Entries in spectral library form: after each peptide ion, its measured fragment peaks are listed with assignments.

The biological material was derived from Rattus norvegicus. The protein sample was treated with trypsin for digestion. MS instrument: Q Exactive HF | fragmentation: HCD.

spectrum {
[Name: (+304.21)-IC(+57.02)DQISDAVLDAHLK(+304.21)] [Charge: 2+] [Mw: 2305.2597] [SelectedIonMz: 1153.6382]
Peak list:
[209.103,7] = int. AH
[210.082,18]
[230.170,41]
[232.177,6]
[233.180,15]
[248.194,5]
[251.150,6] = int. HL
[274.104,6] = int. SDA
[304.030,9]
[304.231,6]
[305.214,63] = tag ion
[324.131,6] = int. DAH
[388.288,9]
[390.303,52] = a1
[404.123,15] = int. C(+57.02)DQ
[418.298,72] = b1
[437.214,6] = int. LDAH
[451.320,100] = y1
[467.753,7]
[550.334,8]
[564.404,78] = y2
[578.329,14] = b2
[693.356,63] = b3
[701.463,36] = y3
[710.383,10]
[772.500,44] = y4
[793.419,9] = a4
[821.415,49] = b4
[887.527,9] = y5
[906.504,6] = a5
[934.499,17] = b5
[1000.611,7] = y6
[1001.613,9]
[1136.558,20] = b7
[1170.717,9] = y8
[1207.594,12] = b8
[1306.664,7] = b9
[1307.666,7] = b9 M+1
[1373.776,5]
[1535.775,5]
}
Match probability: 99%

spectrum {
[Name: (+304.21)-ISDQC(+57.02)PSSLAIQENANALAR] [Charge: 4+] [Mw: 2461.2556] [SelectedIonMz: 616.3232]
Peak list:
[120.081,37]
[136.076,19]
[158.093,15] = y1-NH3
[167.082,17] = int. PS-H2O
[175.119,59] = y1
[185.092,15] = int. PS
[195.655,19]
[230.170,17]
[236.103,18]
[244.093,17] = int. DQ
[246.156,16] = y2
[254.113,43] = int. PSS-H2O
[254.166,81]
[272.124,22] = int. PSS
[305.214,31] = tag ion
[310.708,64]
[323.225,24]
[367.197,14]
[390.303,27] = a1
[417.220,19]
[418.298,100] = b1
[428.250,15]
[430.277,22] = y4
[439.241,24]
[451.320,31]
[456.245,26] = int. PSSLA
[487.320,18] = b2-H2O
[505.330,37] = b2
[544.320,28] = y5
[620.358,85] = b3
[637.384,26]
[646.290,23]
[729.400,34] = y7
[748.416,56] = b4
[858.443,36] = y8
[908.447,30] = b5
[969.475,15] = y9-NH3
[986.502,36] = y9
[1099.585,21] = y10
[1170.622,16] = y11
}
Match probability: 99%

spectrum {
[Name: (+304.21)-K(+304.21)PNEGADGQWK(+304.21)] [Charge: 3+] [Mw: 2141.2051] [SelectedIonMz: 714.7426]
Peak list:
[120.081,28]
[159.092,16] = immonium W
[166.086,17]
[169.133,68]
[175.119,25]
[197.128,21]
[212.103,17]
[230.170,85]
[233.180,36]
[300.675,46]
[304.027,14]
[305.214,100] = tag ion
[314.672,58]
[322.241,27]
[355.264,33]
[369.262,38] = b1²⁺
[388.287,65]
[398.735,20]
[434.257,34]
[451.320,99] = y1
[468.277,15]
[491.278,70]
[576.381,25]
[577.379,27]
[580.391,24]
[581.394,29]
[582.398,30]
[584.231,15] = int. PNEGAD
[600.342,54]
[628.337,88]
[637.400,59] = y2
[660.875,18] = b7²⁺
[709.516,18] = a1
[737.517,59] = b1
[822.479,48] = y4
[999.516,23]
[1000.518,27]
[1065.553,14]
[1317.633,24]
[1405.683,21]
}
Match probability: 99%

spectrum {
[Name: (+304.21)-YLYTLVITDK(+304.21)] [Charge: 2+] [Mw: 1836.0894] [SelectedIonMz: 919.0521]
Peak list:
[159.092,52]
[207.124,14]
[215.139,11]
[217.133,11]
[230.170,48]
[233.180,13]
[235.119,25]
[245.128,14]
[304.028,18]
[305.214,100] = tag ion
[328.165,18]
[346.176,18]
[360.192,10]
[376.251,35]
[388.287,78]
[440.283,38]
[447.288,50]
[451.320,49] = y1
[461.304,11]
[468.277,79] = b1
[518.362,10]
[546.357,87]
[566.346,12] = y2
[570.368,10]
[581.361,50] = b2
[598.363,24]
[658.437,11]
[659.441,93]
[667.393,22] = y3
[667.421,16]
[703.330,17]
[744.425,30] = b3
[780.478,17] = y4
[827.462,16] = b4-H2O
[845.471,33] = b4
[845.517,21]
[940.546,15] = b5-H2O
[958.557,24] = b5
[974.562,42]
[1057.624,17] = b6
}
Match probability: 99%

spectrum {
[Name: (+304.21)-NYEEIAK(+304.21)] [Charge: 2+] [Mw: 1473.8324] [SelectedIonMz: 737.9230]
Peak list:
[158.092,7]
[175.119,51]
[230.170,24]
[233.180,8]
[271.140,5]
[273.119,5]
[284.124,6]
[290.146,20]
[304.025,5]
[304.230,7]
[305.214,56] = tag ion
[369.177,5]
[390.303,52]
[418.298,56]
[419.257,22] = b1
[451.320,21] = y1
[466.193,5]
[522.357,18] = y2
[554.325,6] = a2
[575.278,8]
[582.320,8] = b2
[611.315,7]
[635.441,6] = y3
[672.294,6]
[683.368,5] = a3
[687.399,4]
[711.363,16] = b3
[812.411,7] = a4
[819.417,7]
[828.383,8]
[840.405,29] = b4
[845.410,100]
[883.378,8]
[953.490,10] = b5
[960.438,17]
[1024.527,7] = b6
[1039.480,9]
[1040.465,6]
[1057.491,22]
[1318.645,5]
}
Match probability: 99%